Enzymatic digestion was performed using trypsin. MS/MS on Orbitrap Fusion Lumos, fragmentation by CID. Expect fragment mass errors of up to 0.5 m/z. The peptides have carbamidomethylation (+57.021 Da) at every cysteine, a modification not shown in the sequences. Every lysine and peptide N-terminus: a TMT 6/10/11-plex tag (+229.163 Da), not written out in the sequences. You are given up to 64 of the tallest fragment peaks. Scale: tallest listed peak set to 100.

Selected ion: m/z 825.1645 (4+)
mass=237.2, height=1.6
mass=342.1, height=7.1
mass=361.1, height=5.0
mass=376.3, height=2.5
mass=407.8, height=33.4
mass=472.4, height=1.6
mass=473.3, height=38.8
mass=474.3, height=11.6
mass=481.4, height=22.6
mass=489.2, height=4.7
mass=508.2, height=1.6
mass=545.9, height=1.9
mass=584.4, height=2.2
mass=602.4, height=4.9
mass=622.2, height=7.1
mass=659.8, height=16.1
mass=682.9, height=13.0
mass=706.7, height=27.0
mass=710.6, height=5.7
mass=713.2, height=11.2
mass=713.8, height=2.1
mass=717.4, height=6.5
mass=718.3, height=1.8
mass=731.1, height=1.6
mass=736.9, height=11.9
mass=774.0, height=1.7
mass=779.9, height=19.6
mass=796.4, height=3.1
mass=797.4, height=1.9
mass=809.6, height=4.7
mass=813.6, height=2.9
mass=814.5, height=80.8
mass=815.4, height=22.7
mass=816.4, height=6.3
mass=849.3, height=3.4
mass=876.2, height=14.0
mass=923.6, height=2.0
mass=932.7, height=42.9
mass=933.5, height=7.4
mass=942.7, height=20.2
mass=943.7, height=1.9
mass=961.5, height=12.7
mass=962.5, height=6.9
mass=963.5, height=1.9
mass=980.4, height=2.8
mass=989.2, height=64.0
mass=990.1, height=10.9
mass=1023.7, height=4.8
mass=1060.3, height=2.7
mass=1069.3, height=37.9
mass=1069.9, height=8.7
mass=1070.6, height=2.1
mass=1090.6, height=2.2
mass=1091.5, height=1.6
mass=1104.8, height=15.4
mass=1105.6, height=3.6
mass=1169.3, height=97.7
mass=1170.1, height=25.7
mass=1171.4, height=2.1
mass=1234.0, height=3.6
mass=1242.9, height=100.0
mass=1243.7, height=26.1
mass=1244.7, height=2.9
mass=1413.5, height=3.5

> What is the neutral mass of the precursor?
Evaluating 4 × (m/z − 1.00728) gives 3296.629 Da.

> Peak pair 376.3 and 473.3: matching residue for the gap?
Here the gap is 97.0, a match for proline (P) with its residue mass of 97.1.

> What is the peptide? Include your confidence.
1. LYYHVLGTDQSEDILCAEFPDEPK (99%)

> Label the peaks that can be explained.
| m/z | ion |
|---|---|
| 1242.9 | b19 2+ |
| 1169.3 | b18 2+ |
| 814.5 | y5 |
| 989.2 | b15 2+ |
| 932.7 | b14 2+ |
| 473.3 | y2 |
| 1069.3 | b16 2+ |
| 407.8 | y5 2+ |
| 815.4 | y5 isotope |
| 481.4 | y6 2+ |
| 1104.8 | b17 2+ |
| 876.2 | b13 2+ |
| 961.5 | y6 |
| 474.3 | y2 isotope |
| 962.5 | y6 isotope |
| 717.4 | y4 |
| 710.6 | b10 2+ |
| 602.4 | y3 |
| 809.6 | b12-H2O 2+ |
| 1413.5 | b22 2+ |
| 796.4 | y5-H2O |
| 376.3 | y1 |
| 1090.6 | y7 |
| 584.4 | y3-H2O |
| 797.4 | y5-H2O isotope |
| 718.3 | y4 isotope |
| 1091.5 | y7 isotope |

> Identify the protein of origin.
Prolyl endopeptidase (PREP, P48147), residues 210 to 233.